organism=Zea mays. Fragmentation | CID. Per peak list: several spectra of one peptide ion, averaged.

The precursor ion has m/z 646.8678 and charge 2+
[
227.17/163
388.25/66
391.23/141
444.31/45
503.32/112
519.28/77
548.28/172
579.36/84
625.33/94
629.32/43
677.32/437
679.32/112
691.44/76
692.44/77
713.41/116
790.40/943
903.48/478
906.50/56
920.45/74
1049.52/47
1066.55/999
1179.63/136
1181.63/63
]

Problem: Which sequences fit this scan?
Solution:
#1 IIYLLEC[Carbamidomethyl]LQK - 0.99

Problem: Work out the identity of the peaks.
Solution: 388.25 [y3]; 548.28 [y4]; 677.32 [y5]; 790.40 [y6]; 903.48 [y7]; 1066.55 [y8]; 1179.63 [y9]; 227.17 [b2]; 503.32 [b4]; 1049.52 [y8-NH3]; 519.28 [internal YLLE]

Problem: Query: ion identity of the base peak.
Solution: The annotation at m/z 1066.55 is y8, which stands for the last 8 residues (YLLECLQK), charge 1+.